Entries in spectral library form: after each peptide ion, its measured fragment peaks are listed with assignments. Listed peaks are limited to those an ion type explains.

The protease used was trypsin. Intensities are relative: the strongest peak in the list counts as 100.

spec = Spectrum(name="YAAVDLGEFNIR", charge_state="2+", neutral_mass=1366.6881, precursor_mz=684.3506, ms2={235.108: (100, "b2"), 136.076: (79, "Y immonium"), 207.113: (64, "a2"), 963.489: (64, "y8"), 735.378: (63, "y6"), 306.145: (61, "b3"), 848.464: (41, "y7"), 1133.599: (27, "y10"), 143.118: (25, "internal AV-CO"), 1062.557: (20, "y9"), 286.139: (15, "internal AVD"), 120.081: (14, "F immonium"), 175.119: (14, "y1"), 549.313: (13, "y4"), 171.113: (11, "internal AV"), 377.217: (10, "a4"), 678.358: (9, "y5"), 201.123: (7, "internal DL-CO"), 143.081: (5, "internal AA"), 520.240: (4, "b5"), 1204.626: (4, "y11"), 357.179: (3, "internal AAVD"), 115.087: (2, "internal AA-CO"), 242.151: (2, "internal AAV"), 402.246: (2, "y3"), 102.055: (2, "E immonium"), 288.204: (2, "y2"), 405.212: (2, "b4"), 228.133: (2, "internal NI"), 215.102: (2, "internal VD"), 229.118: (2, "internal DL"), 158.092: (1, "y1-NH3"), 945.476: (1, "y8-H2O")})
Confidence: firm

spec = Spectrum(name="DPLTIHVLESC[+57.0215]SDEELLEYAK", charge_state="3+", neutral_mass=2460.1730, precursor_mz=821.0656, ms2={510.256: (100, "y4"), 623.340: (98, "y5"), 381.213: (97, "y3"), 736.424: (82, "y6"), 1196.570: (76, "y10"), 776.429: (73, "b7"), 1018.556: (65, "b9"), 865.467: (62, "y7"), 218.150: (62, "y2"), 889.516: (56, "b8"), 994.509: (55, "y8"), 1109.536: (52, "y9"), 185.092: (51, "a2"), 677.357: (47, "b6"), 213.087: (44, "b2"), 326.171: (38, "b3"), 243.133: (33, "internal LE"), 248.070: (32, "internal SC[+57.0215]"), 1105.595: (30, "b10"), 352.197: (29, "internal TIH"), 409.209: (29, "b4-H2O"), 427.220: (25, "b4"), 522.291: (25, "b5-H2O"), 492.245: (24, "y4-H2O"), 1087.576: (24, "b10-H2O"), 1443.623: (24, "y12"), 237.135: (21, "internal HV"), 350.218: (21, "internal IHV"), 976.500: (20, "y8-H2O"), 451.265: (20, "internal TIHV"), 661.403: (18, "internal PLTIHV"), 203.066: (17, "internal SD"), 245.076: (16, "internal DE"), 183.150: (16, "internal PL-CO"), 562.333: (15, "internal PLTIH"), 374.118: (15, "internal DEE"), 847.457: (15, "y7-H2O"), 215.139: (14, "internal LT"), 356.218: (14, "internal ELL"), 363.096: (13, "internal C[+57.0215]SD"), 479.260: (13, "internal HVLE"), 1356.597: (13, "y11"), 450.129: (13, "internal SC[+57.0215]SD"), 649.363: (12, "a6"), 308.161: (12, "b3-H2O"), 406.197: (12, "internal LEY"), 1467.667: (12, "b13"), 259.093: (12, "internal EE"), 461.149: (12, "internal SDEE"), 1352.648: (11, "b12"), 227.175: (11, "internal LL"), 211.144: (11, "internal PL"), 1572.666: (11, "y13"), 241.082: (11, "internal EE-H2O"), 251.149: (11, "internal IH")})
Confidence: firm

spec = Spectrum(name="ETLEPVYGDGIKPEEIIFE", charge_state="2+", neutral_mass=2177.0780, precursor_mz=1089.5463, ms2={295.129: (100, "y2"), 326.171: (90, "b3-H2O"), 213.087: (59, "b2-H2O"), 1705.867: (58, "y15"), 469.230: (34, "internal PEEI"), 344.181: (33, "b3"), 356.145: (31, "internal PEE"), 231.098: (30, "b2"), 473.225: (24, "b4"), 1346.678: (23, "y12"), 1509.744: (22, "y13"), 455.215: (20, "b4-H2O"), 360.192: (19, "internal PVY"), 1004.531: (19, "y8"), 532.239: (18, "internal PVYGD"), 582.313: (16, "internal PEEII"), 832.411: (15, "b7"), 876.438: (12, "y7"), 340.187: (10, "internal LEP"), 651.335: (10, "b6-H2O"), 445.229: (10, "a4"), 203.102: (8, "a2"), 484.239: (8, "internal KPEE"), 589.261: (8, "internal PVYGDG"), 669.349: (7, "b6"), 408.214: (7, "y3"), 489.233: (7, "internal EPVY")})
Confidence: firm